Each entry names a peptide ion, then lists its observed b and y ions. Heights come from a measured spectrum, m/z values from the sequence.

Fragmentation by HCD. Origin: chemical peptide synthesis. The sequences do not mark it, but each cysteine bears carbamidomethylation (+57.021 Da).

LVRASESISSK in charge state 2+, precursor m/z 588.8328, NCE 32
147.113[0.65] [y_1]
213.160[0.07] [b_2]
234.145[0.94] [y_2]
321.177[1.00] [y_3]
369.261[0.08] [b_3]
372.206[0.09] [b_7²⁺]
434.261[0.12] [y_4]
472.264[0.13] [b_9²⁺]
521.293[0.16] [y_5]
656.373[0.40] [b_6]
743.405[0.96] [b_7]
808.405[0.11] [y_8]
856.489[0.88] [b_8]
943.521[0.82] [b_9]
964.506[0.07] [y_9]
1030.553[0.58] [b_10]

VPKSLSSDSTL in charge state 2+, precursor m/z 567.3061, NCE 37
132.102[1.00] [y_1]
197.128[0.25] [b_2]
233.150[0.88] [y_2]
320.182[0.03] [y_3]
325.223[0.20] [b_3]
407.719[0.11] [b_8²⁺]
412.255[0.19] [b_4]
451.235[0.07] [b_9²⁺]
517.772[0.03] [y_10²⁺]
525.340[0.21] [b_5]
612.372[0.21] [b_6]
699.404[0.14] [b_7]
814.430[0.39] [b_8]
901.463[0.50] [b_9]
937.484[0.10] [y_9]
1002.510[0.19] [b_10]
1034.536[0.27] [y_10]

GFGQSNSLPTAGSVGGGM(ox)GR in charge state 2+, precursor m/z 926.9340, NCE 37
175.119[0.07] [y_1]
205.097[0.34] [b_2]
232.140[0.10] [y_2]
262.119[0.10] [b_3]
390.177[0.07] [b_4]
477.209[0.03] [b_5]
493.219[0.03] [y_5]
550.240[0.21] [y_6]
649.309[0.07] [y_7]
736.341[0.07] [y_8]
793.362[0.17] [y_9]
864.399[0.10] [y_10]
965.447[0.07] [y_11]
1062.500[1.00] [y_12]
1175.584[0.07] [y_13]
1262.616[0.07] [y_14]
1376.659[0.03] [y_15]

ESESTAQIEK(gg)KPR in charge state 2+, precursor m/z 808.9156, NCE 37
175.119[0.10] [y_1]
217.082[0.22] [b_2]
272.172[0.56] [y_2]
346.124[0.13] [b_3]
400.267[0.21] [y_3]
642.405[0.53] [y_4]
771.447[0.89] [y_5]
884.531[0.90] [y_6]
1012.590[0.75] [y_7]
1083.627[1.00] [y_8]
1184.675[0.38] [y_9]
1271.707[0.44] [y_10]

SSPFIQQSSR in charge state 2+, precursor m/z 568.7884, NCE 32
175.071[0.07] [b_2]
175.119[0.03] [y_1]
262.151[0.03] [y_2]
272.124[0.01] [b_3]
349.183[0.07] [y_3]
359.696[0.01] [y_6²⁺]
419.193[0.04] [b_4]
433.230[0.03] [y_7²⁺]
477.242[0.19] [y_4]
481.756[1.00] [y_8²⁺]
525.272[0.03] [y_9²⁺]
532.277[0.01] [b_5]
605.300[0.49] [y_5]
718.384[0.59] [y_6]
865.453[0.36] [y_7]
962.505[0.26] [y_8]

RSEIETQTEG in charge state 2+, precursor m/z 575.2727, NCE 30
205.082[0.20] [y_2]
244.140[0.02] [b_2]
306.130[0.41] [y_3]
308.158[0.05] [b_5²⁺]
358.682[0.19] [b_6²⁺]
373.183[0.15] [b_3]
422.712[0.06] [b_7²⁺]
434.188[0.04] [y_4]
473.235[0.37] [b_8²⁺]
486.267[0.40] [b_4]
535.236[0.04] [y_5]
537.757[0.02] [b_9²⁺]
615.310[1.00] [b_5]
716.357[0.48] [b_6]
844.416[0.98] [b_7]
945.464[0.47] [b_8]

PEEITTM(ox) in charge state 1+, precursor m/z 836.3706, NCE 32
166.053[0.17] [y_1]
227.103[0.39] [b_2]
267.101[0.16] [y_2]
356.145[1.00] [b_3]
368.149[0.11] [y_3]
469.229[0.28] [b_4]
481.233[0.03] [y_4]
570.277[0.09] [b_5]
671.325[0.04] [b_6]

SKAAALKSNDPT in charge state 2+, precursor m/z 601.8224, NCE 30
216.134[0.63] [b_2]
217.118[1.00] [y_2]
287.171[0.22] [b_3]
332.145[0.07] [y_3]
358.208[0.13] [b_4]
429.246[0.13] [b_5]
436.253[0.03] [b_9²⁺]
493.767[0.14] [b_10²⁺]
494.259[0.06] [y_10²⁺]
533.220[0.02] [y_5]
542.330[0.19] [b_6]
558.306[0.13] [y_11²⁺]
661.315[0.18] [y_6]
670.425[0.07] [b_7]
757.457[0.01] [b_8]
774.399[0.19] [y_7]
845.436[0.24] [y_8]
871.500[0.05] [b_9]
916.473[0.29] [y_9]
986.527[0.46] [b_10]
987.511[0.72] [y_10]

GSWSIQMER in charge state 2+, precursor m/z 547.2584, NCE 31
145.061[0.04] [b_2]
175.119[0.14] [y_1]
304.162[0.05] [y_2]
331.140[0.02] [b_3]
418.172[0.05] [b_4]
435.202[0.18] [y_3]
475.232[0.03] [y_7²⁺]
563.261[0.51] [y_4]
676.345[0.42] [y_5]
763.377[1.00] [y_6]
949.456[0.12] [y_7]

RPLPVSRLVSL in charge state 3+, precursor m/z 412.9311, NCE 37
132.102[0.41] [y_1]
219.134[0.25] [y_2]
232.653[0.02] [b_4²⁺]
254.161[0.31] [b_2]
367.245[1.00] [b_3]
403.753[0.86] [b_7²⁺]
460.295[0.22] [b_8²⁺]
509.830[0.11] [b_9²⁺]
553.346[0.13] [b_10²⁺]
563.366[0.11] [b_5]
587.388[0.03] [y_5]
650.398[0.10] [b_6]
674.420[0.42] [y_6]
773.488[0.12] [y_7]
870.541[0.04] [y_8]
919.584[0.02] [b_8]
1018.652[0.03] [b_9]

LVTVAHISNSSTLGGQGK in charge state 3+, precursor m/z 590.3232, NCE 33
147.113[0.05] [y_1]
204.134[0.27] [y_2]
213.160[0.60] [b_2]
280.164[0.05] [y_6²⁺]
314.207[0.06] [b_3]
332.193[0.09] [y_3]
389.214[0.18] [y_4]
446.236[1.00] [y_5]
559.320[0.47] [y_6]
621.372[0.11] [b_6]
643.328[0.45] [y_13²⁺]
660.367[0.39] [y_7]
678.847[0.32] [y_14²⁺]
728.381[0.07] [y_15²⁺]
734.456[0.07] [b_7]
747.400[0.22] [y_8]
778.905[0.77] [y_16²⁺]
821.488[0.04] [b_8]
828.439[0.14] [y_17²⁺]
834.432[0.16] [y_9]
935.531[0.04] [b_9]
948.474[0.15] [y_10]
1022.563[0.05] [b_10]
1035.506[0.75] [y_11]
1148.591[0.36] [y_12]
1210.643[0.04] [b_12]
1285.650[0.06] [y_13]
1356.687[0.05] [y_14]

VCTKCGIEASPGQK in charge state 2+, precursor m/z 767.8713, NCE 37
147.113[0.09] [y_1]
260.106[0.26] [b_2]
275.171[0.05] [y_2]
332.193[0.14] [y_3]
361.154[0.08] [b_3]
429.246[1.00] [y_4]
516.278[0.27] [y_5]
587.315[0.15] [y_6]
587.798[0.09] [y_11²⁺]
638.322[0.02] [y_12²⁺]
649.280[0.09] [b_5]
706.301[0.04] [b_6]
716.357[0.19] [y_7]
718.337[0.13] [y_13²⁺]
819.385[0.05] [b_7]
829.441[0.07] [y_8]
886.463[0.26] [y_9]
948.428[0.02] [b_8]
1046.494[0.32] [y_10]
1106.497[0.02] [b_10]
1174.589[0.09] [y_11]
1275.636[0.11] [y_12]

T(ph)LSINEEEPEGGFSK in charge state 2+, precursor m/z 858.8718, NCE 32
147.113[0.15] [y_1]
234.145[0.13] [y_2]
295.105[0.13] [b_2]
381.213[0.08] [y_3]
382.137[0.06] [b_3]
495.256[0.26] [y_5]
721.352[1.00] [y_7]
850.394[0.34] [y_8]
979.437[0.37] [y_9]
1222.522[0.72] [y_11]
1335.606[0.23] [y_12]
1422.638[0.12] [y_13]

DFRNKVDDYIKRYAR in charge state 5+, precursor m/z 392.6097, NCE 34
175.119[0.13] [y_1]
246.156[0.03] [y_2]
263.103[0.01] [b_2]
269.505[0.03] [y_6³⁺]
283.164[0.08] [y_4²⁺]
323.859[0.20] [y_7³⁺]
331.174[0.01] [b_5²⁺]
347.211[1.00] [y_5²⁺]
362.201[0.05] [y_8³⁺]
380.709[0.07] [b_6²⁺]
400.544[0.09] [y_9³⁺]
403.753[0.66] [y_6²⁺]
409.219[0.08] [y_3]
419.204[0.05] [b_3]
433.567[0.02] [y_10³⁺]
438.222[0.09] [b_7²⁺]
485.285[0.28] [y_7²⁺]
495.736[0.08] [b_8²⁺]
533.247[0.03] [b_4]
542.799[0.18] [y_8²⁺]
600.312[0.30] [y_9²⁺]
649.846[0.03] [y_10²⁺]
661.342[0.04] [b_5]